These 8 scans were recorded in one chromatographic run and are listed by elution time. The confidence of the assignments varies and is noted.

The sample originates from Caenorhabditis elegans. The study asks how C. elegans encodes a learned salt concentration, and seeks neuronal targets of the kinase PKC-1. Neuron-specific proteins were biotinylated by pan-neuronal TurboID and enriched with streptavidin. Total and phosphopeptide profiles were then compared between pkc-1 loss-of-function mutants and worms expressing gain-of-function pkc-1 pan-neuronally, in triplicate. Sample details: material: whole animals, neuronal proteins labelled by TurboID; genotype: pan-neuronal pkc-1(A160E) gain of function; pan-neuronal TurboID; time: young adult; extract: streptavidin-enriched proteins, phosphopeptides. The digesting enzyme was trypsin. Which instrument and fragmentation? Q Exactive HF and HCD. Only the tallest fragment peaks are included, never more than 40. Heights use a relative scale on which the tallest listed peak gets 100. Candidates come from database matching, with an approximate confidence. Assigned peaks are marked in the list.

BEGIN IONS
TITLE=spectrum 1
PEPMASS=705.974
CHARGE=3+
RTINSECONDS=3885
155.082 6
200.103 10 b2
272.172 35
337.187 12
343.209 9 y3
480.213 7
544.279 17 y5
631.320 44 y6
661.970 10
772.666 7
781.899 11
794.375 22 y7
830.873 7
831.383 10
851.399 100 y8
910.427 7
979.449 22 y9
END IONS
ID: QAS[Phospho]LDKDGGNAQGYSSNPRA, fairly high
Explained intensity: 67% | Bonds covered: 7 of 19 | Order not shown by the fragments: Q1-A2, S3-A11, S16-N17, P18-A20

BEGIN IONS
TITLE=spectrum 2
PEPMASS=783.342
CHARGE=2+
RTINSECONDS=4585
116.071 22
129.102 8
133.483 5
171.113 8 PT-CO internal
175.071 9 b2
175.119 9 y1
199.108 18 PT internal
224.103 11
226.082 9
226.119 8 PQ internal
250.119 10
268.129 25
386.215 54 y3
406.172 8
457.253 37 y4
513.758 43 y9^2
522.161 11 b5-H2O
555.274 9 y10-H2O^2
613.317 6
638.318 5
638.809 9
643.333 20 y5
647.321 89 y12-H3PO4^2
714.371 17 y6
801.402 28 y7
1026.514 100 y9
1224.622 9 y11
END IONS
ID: SSS[Phospho]PTPQSAWAPNR, medium; SSSPT[Phospho]PQSAWAPNR, very low
The doubt is over which residue is modified.

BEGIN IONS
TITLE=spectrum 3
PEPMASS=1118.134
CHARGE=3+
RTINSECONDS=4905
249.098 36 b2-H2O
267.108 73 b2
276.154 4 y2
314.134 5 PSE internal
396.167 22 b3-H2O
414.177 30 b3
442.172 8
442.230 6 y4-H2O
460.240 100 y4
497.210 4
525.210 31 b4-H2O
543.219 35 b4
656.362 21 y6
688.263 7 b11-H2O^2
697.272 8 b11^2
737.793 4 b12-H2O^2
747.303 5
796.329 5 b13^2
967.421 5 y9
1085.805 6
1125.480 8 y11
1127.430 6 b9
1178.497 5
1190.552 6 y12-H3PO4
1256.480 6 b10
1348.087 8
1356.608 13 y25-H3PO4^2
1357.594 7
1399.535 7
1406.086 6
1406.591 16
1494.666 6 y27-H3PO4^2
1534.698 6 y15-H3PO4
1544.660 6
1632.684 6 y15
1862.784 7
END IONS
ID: EHFEPEDDQEHVVESQEYSASGS[Phospho]PVPSEK, medium; EHFEPEDDQEHVVESQEYSAS[Phospho]GSPVPSEK, very low
The doubt is over which residue is modified.

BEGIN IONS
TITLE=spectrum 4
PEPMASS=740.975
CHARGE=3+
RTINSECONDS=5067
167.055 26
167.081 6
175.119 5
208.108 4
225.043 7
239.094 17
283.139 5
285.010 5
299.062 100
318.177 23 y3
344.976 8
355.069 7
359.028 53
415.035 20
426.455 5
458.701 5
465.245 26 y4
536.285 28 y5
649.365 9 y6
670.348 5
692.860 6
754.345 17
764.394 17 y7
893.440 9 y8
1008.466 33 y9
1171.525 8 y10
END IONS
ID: KKSSTS[Phospho]S[Phospho]PSYDEDIAFGNK, very low; KKSS[Phospho]TSS[Phospho]PSYDEDIAFGNK, very low; KKS[Phospho]STSS[Phospho]PSYDEDIAFGNK, very low; KKSST[Phospho]SS[Phospho]PSYDEDIAFGNK, very low
The doubt is over which residue is modified.

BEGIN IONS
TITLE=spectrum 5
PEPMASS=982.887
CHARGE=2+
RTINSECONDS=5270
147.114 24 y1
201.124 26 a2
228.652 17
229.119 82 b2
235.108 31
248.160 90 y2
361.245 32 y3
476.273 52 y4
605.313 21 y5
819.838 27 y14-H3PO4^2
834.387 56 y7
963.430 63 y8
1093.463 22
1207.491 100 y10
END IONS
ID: LDFS[Phospho]SQDEENDEDLTK, medium; LDFSS[Phospho]QDEENDEDLTK, very low
The doubt is over which residue is modified.

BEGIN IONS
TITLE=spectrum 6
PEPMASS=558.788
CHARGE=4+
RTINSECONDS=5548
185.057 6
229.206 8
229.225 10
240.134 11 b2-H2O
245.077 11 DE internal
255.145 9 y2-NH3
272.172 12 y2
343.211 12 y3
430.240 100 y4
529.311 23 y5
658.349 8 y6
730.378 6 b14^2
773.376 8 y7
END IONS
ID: EKLS[Phospho]PGTAKPSALVDEVSAPR, medium; EKLSPGTAKPS[Phospho]ALVDEVSAPR, very low; EKLSPGT[Phospho]AKPSALVDEVSAPR, very low
The doubt is over which residue is modified.

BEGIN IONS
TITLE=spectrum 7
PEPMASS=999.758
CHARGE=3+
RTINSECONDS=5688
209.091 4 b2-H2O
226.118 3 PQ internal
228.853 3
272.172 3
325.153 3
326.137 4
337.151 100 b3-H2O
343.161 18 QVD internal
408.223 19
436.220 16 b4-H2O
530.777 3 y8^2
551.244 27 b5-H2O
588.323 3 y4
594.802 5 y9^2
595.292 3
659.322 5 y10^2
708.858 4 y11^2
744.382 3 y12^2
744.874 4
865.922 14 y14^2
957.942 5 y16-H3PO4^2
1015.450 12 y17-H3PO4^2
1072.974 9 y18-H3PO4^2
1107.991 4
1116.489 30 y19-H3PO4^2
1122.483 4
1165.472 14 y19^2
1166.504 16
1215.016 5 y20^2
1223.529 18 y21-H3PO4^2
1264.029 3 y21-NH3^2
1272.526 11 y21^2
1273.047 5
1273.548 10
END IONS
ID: EPQVDVSDDS[Phospho]DNEAVEQELTEEQRR, high
Explained intensity: 80% | Bonds covered: 10 of 24 | Order not shown by the fragments: E1-V4, S7-D11, N12-E13, E18-E21, E22-R25

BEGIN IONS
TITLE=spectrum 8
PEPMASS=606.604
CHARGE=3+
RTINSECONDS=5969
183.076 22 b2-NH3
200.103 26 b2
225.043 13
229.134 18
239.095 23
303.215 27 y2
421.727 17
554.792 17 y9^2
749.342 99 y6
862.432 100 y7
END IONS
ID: AQS[Phospho]LDDFVLSDEDRK, fairly high
Explained intensity: 81% | Bonds covered: 5 of 14 | Order not shown by the fragments: A1-Q2, S3-D6, F7-V8, S10-D13, R14-K15